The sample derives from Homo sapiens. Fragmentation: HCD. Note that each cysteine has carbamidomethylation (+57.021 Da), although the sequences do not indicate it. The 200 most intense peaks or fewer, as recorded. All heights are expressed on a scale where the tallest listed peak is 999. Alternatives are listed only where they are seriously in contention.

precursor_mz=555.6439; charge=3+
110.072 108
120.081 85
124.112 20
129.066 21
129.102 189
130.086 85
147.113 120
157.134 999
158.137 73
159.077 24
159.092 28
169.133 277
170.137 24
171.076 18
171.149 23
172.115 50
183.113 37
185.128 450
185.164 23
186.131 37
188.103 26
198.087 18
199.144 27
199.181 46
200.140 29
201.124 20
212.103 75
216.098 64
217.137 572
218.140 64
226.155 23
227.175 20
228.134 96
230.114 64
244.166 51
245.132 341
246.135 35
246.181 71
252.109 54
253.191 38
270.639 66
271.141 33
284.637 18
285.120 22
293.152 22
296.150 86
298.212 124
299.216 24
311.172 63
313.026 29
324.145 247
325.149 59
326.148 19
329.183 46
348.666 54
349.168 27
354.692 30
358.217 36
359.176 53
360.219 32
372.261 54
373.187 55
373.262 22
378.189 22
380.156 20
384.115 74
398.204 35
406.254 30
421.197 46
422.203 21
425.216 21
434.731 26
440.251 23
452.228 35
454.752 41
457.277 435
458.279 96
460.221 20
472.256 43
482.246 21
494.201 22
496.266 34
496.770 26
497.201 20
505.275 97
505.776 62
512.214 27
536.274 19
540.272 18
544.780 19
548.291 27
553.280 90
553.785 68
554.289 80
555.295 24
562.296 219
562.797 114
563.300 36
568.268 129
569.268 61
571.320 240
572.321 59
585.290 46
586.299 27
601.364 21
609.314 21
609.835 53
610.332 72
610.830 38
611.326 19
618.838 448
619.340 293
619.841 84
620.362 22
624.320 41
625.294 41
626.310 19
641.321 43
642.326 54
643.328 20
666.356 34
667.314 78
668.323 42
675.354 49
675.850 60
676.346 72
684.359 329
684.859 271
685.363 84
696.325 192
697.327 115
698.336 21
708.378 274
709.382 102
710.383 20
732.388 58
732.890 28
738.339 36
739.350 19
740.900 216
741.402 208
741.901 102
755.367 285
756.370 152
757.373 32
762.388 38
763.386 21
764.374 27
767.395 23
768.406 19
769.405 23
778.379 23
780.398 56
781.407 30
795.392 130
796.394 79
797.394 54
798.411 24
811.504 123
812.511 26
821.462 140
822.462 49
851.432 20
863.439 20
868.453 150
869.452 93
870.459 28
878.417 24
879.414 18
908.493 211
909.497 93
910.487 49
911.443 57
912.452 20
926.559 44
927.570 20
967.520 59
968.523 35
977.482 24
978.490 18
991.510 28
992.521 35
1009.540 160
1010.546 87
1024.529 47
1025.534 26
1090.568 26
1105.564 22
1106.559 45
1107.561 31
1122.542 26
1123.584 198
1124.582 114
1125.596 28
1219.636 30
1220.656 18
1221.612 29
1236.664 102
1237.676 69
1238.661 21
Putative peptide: AIIMLNTSLHNPNVK [secure, 99%]
Formula: C73H125N21O21S
Precursor error: +1.1 ppm
Species: Homo sapiens
Precursor neutral mass: 1663.910 Da
Ion assignments:
- y1, 147.11
- y2, 246.18
- y3, 360.22
- y4, 457.28
- y5, 571.32
- y6, 708.38
- y6++, 354.69
- y7, 821.46
- y8, 908.49
- y8++, 454.75
- y9, 1009.54
- y9++, 505.28
- y10, 1123.58
- y10++, 562.30
- y11, 1236.66
- y11++, 618.84
- y12++, 684.36
- y13++, 740.90
- b2, 185.13
- b3, 298.21
- y1-H2O, 129.10
- y1-NH3, 130.09
- y4-NH3, 440.25
- y9-NH3, 992.52
- y9-H2O++, 496.27
- y10-H2O, 1105.56
- y10-NH3, 1106.56
- y11-NH3, 1219.64
- y11-H2O++, 609.84
- y12-H2O++, 675.35
- y12-NH3++, 675.85
- y13-NH3++, 732.39
- a2, 157.13
- SL-H2O internal, 183.11
- NT-CO internal, 188.10
- NT-H2O internal, 198.09
- II-CO internal, 199.18
- LN-CO internal, 200.14
- SL internal, 201.12
- NP internal, 212.10
- NT internal, 216.10
- IM-CO internal, 217.14
- II internal, 227.18
- LN internal, 228.13
- IM internal, 245.13
- HN internal, 252.11
- PNV internal, 311.17
- NPN internal, 326.15
- LNT internal, 329.18
- IIM internal, 358.22
- MLN internal, 359.18
- NPNV internal, 425.22
- SLHN internal, 452.23
- MLNT internal, 460.22
- IMLN internal, 472.26
- imm(H), 110.07
- a2 M+1, 158.14
- b2 M+1, 186.13
- IM-CO internal M+1, 218.14
- IM internal M+1, 246.14
- b3 M+1, 299.22
- y4 M+1, 458.28
- y9-H2O++ M+1, 496.77
- y9++ M+1, 505.78
- y10++ M+1, 562.80
- y10++ M+2, 563.30
- y5 M+1, 572.32
- y11-H2O++ M+1, 610.33
- y11-H2O++ M+2, 610.83
- y11++ M+1, 619.34
- y11++ M+2, 619.84
- y12-NH3++ M+1, 676.35
- y12++ M+1, 684.86
- y12++ M+2, 685.36
- y6 M+1, 709.38
- y6 M+2, 710.38
- y13-NH3++ M+1, 732.89
- y13++ M+1, 741.40
- y13++ M+2, 741.90
- y7 M+1, 822.46
- y8 M+1, 909.50
- y9 M+1, 1010.55
- y10-NH3 M+1, 1107.56
- y10 M+1, 1124.58
- y10 M+2, 1125.60
- y11 M+1, 1237.68